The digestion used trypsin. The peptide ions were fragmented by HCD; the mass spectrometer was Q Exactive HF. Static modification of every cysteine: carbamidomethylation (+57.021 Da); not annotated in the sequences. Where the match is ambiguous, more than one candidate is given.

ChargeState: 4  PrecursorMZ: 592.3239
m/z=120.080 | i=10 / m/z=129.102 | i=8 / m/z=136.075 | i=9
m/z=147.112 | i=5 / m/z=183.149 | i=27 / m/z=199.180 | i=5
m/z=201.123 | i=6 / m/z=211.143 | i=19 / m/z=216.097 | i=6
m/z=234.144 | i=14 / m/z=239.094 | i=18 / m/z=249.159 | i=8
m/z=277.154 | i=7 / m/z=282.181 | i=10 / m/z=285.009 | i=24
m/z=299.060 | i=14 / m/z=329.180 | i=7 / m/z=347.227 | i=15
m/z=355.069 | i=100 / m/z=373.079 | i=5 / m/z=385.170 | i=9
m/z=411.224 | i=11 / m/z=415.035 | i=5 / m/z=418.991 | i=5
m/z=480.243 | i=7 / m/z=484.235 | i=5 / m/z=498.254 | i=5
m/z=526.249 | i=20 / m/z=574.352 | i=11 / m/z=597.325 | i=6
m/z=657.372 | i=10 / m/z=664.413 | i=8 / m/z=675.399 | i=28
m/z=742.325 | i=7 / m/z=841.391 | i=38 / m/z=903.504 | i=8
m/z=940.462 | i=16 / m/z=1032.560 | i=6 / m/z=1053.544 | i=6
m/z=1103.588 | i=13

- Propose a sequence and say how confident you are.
  VPTADLEDVLPLAEDITNILSK (0.99)

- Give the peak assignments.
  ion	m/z
b(8)	841.391
y(6)	675.399
internal PLAED	526.249
b(9)	940.462
y(3)	347.227
y(2)	234.144
y(10)	1103.588
internal PLAE	411.224
y(5)	574.352
internal PLA	282.181
y(12)^2	657.372
internal PTAD	385.170
y(8)	903.504
y(1)-H2O	129.102
internal ITN	329.180
y(9)	1032.560
b(10)	1053.544
b(6)	597.325
y(1)	147.112
b(5)	484.235
internal PTADL	498.254

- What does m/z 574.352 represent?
  Ion: y(5). m/z: 574.352. Corresponds to the last 5 residues (NILSK), charge 1+.